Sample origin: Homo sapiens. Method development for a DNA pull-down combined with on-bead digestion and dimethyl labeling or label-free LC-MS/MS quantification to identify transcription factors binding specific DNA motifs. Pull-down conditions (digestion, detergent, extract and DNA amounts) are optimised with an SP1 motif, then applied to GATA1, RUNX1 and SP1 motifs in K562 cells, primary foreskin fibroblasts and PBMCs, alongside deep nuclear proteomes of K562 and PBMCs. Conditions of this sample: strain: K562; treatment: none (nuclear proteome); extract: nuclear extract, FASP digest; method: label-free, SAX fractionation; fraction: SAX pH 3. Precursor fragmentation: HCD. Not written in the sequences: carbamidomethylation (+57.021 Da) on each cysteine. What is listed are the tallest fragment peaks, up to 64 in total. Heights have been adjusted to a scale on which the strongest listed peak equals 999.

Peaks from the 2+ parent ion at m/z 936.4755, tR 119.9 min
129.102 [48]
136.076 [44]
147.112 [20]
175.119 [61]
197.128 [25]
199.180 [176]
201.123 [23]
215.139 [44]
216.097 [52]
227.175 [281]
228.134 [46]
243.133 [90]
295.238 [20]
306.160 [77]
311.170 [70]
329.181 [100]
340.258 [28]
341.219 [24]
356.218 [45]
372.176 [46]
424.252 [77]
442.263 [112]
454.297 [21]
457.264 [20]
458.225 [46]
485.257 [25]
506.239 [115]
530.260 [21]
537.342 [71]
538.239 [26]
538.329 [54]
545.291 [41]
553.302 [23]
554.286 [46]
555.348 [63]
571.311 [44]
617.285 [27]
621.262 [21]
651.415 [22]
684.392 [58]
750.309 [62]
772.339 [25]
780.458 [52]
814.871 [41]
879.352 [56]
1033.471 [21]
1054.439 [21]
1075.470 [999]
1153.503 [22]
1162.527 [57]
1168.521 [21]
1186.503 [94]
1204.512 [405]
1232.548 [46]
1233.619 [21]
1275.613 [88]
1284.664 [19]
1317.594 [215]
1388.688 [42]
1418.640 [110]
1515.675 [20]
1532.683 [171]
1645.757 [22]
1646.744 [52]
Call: ILINTLEPVEEDAEMR [99%]
Matched intensity: 77%; Cleavages seen: 12 of 15; Species: Homo sapiens; Measured neutral mass: 1870.936 Da
Peak identities: 175.119 y1, 306.160 y2, 506.239 y4, 621.262 y5, 750.309 y6, 879.352 y7, 1075.470 y9, 538.239 y9^2, 1204.512 y10, 1317.594 y11, 1418.640 y12, 1532.683 y13, 1645.757 y14, 227.175 b2, 340.258 b3, 454.297 b4, 555.348 b5, 1186.503 y10-H2O, 1515.675 y13-NH3, 814.871 y14-NH3^2, 537.342 b5-H2O, 538.329 b5-NH3, 651.415 b6-NH3, 780.458 b7-NH3, 199.180 a2, 197.128 int. PV, 215.139 int. TL, 216.097 int. NT, 228.134 int. IN, 311.170 int. INT-H2O, 329.181 int. INT, 341.219 int. LIN, 442.263 int. LINT, 458.225 int. NTLE
Further peaks fit a co-eluting peptide: LEELILEDTSLSPEER (2+, m/z 936.98): 243.133 b2, 372.176 b3, 485.257 b4, 617.285 y5, 1033.471 y9, 1162.527 y10, 1388.688 y12